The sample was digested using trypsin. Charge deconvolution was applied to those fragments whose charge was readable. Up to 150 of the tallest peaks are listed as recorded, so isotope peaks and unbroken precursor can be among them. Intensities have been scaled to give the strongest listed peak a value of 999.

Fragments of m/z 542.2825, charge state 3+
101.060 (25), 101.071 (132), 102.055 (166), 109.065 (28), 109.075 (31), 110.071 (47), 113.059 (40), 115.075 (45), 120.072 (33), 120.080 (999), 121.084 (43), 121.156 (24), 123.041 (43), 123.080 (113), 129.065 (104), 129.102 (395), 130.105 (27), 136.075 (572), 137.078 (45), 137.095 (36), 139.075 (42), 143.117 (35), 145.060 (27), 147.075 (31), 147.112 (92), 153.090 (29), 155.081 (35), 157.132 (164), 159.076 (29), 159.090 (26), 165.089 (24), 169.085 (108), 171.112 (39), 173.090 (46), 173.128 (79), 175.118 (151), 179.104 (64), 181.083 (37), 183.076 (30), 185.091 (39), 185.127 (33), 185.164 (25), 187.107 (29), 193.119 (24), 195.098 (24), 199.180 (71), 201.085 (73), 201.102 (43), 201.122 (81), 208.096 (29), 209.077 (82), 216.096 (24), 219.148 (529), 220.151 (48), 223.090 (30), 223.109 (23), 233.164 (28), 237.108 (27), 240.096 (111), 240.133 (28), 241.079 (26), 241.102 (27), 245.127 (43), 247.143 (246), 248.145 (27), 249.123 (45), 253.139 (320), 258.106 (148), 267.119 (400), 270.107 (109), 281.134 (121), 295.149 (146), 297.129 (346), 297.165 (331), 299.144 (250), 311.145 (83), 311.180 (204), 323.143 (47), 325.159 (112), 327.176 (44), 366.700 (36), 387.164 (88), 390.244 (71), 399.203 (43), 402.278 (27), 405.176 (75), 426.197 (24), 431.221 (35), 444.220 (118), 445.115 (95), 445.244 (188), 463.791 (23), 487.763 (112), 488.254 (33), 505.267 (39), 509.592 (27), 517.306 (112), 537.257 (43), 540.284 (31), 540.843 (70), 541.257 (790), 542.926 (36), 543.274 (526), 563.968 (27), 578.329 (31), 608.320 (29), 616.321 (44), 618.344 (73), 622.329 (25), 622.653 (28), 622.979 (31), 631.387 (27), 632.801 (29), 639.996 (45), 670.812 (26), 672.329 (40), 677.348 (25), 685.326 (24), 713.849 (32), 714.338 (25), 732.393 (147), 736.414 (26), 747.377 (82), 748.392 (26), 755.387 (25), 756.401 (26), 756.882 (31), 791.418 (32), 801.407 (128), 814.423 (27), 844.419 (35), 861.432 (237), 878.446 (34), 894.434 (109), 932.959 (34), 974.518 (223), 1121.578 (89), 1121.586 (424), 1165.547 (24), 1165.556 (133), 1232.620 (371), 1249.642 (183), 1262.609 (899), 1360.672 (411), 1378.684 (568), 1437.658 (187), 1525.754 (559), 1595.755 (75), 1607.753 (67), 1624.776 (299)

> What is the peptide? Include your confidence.
VFEQFLENLDKSR (very strong)

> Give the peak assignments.
120.080 immonium F, 1378.684 y11, 1525.754 y12, 219.148 a2, 1121.586 y9, 1360.672 y11-H2O, 1232.620 y10-NH3, 253.139 y4++, 247.143 b2, 861.432 y7, 974.518 y8, 1249.642 y10, 102.055 immonium E, 175.118 y1, 258.106 EQ internal, 732.393 y6, 101.071 immonium Q, 487.763 y8++, 240.096 EQ-H2O internal, 387.164 FEQ-H2O internal, 405.176 FEQ internal, 390.244 y3, 220.151 a2 13C, 616.321 y10-H2O++, 121.084 immonium F 13C, 505.267 y4, 366.700 y6++, 431.221 y7++, 844.419 y7-NH3, 248.145 b2 13C, 241.102 EQ-H2O internal 13C

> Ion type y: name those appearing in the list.
y1, y3, y4, y6, y7, y8, y9, y10, y11 and y12.

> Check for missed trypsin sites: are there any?
The enzyme failed to cut after K11, giving a count of 1.

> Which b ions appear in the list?
b2.